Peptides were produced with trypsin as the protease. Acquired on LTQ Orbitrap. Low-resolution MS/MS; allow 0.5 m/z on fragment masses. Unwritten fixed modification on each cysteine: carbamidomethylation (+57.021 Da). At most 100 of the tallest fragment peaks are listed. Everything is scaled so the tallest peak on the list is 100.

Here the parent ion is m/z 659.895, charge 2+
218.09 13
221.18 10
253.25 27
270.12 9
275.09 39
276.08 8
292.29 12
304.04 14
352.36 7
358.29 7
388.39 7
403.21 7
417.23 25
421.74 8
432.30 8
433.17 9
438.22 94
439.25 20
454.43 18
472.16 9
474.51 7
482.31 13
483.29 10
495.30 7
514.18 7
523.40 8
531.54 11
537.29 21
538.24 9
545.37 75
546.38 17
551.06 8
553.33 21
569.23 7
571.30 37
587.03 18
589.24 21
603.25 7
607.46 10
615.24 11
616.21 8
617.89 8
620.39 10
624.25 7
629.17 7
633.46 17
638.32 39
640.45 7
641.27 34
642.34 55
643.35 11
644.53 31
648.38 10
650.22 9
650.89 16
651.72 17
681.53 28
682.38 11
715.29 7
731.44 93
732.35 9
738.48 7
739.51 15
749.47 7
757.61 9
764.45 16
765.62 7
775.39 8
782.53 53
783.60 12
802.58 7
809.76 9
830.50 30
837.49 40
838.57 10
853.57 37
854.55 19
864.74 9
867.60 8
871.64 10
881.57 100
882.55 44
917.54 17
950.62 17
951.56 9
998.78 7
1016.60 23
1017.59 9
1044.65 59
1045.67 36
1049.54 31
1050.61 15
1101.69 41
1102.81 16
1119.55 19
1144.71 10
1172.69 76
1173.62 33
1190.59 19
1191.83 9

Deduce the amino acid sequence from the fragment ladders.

For the precursor at m/z 659.895 in charge state 2+, the neutral mass is 1317.775 Da.

y fragments, read from the C-terminus, starting with one water and one proton (19.018):
y2 218.09: +199.07 = perhaps A + K/Q (order unknown)
y3 275.09: +57.00 = G
y4 438.22: +163.13 = Y
y5 537.29: +99.07 = V
y6 638.32: +101.03 = T
y8 837.49: +199.17 = perhaps A + K/Q (order unknown)
y9 950.62: +113.13 = L/I
y10 1049.54: +98.92 = V
The last y ion falls 269.24 short of MH+, which corresponds to perhaps L/I + R (order unknown)

b series from the N-terminal end, starting value H+ (1.007):
b2 270.12: +269.11 = perhaps L/I + R (order unknown)
b4 482.31: +212.19 = perhaps D + P, or L/I + V (order unknown)
b5 553.33: +71.02 = A
b6 681.53: +128.20 = K/Q
b7 782.53: +101.00 = T
b8 881.57: +99.04 = V
b9 1044.65: +163.08 = Y
b10 1101.69: +57.04 = G
b11 1172.69: +71.00 = A
Spacing between the final b ion and MH+ minus water: 128.08 = K/Q

So far the sequence reads [269.11]VLA(K/Q)TVYGA(K/Q), with masses in place of the unread parts. Any L could be I.

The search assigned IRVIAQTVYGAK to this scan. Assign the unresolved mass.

The gap of 269.11 is IR, calculated 269.185.
The whole peptide comes to 1317.777 Da, against 1317.775 measured.

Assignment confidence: 99%
Fragment assignments:
218.09: y2
275.09: y3
438.22: y4
537.29: y5
638.32: y6
837.49: y8
950.62: y9
1049.54: y10
270.12: b2
482.31: b4
553.33: b5
681.53: b6
782.53: b7
881.57: b8
1044.65: b9
1101.69: b10
1172.69: b11
620.39: y6-H2O
749.47: y7-NH3
253.25: b2-NH3
352.36: b3-NH3
764.45: b7-H2O
454.43: a4
1016.60: a9
1144.71: a11
650.89: parent-H2O^2
439.25: y4 M+1
538.24: y5 M+1
682.38: b6 M+1
783.60: b7 M+1
838.57: y8 M+1
882.55: b8 M+1
951.56: y9 M+1
1045.67: b9 M+1
1050.61: y10 M+1
1102.81: b10 M+1
1173.62: b11 M+1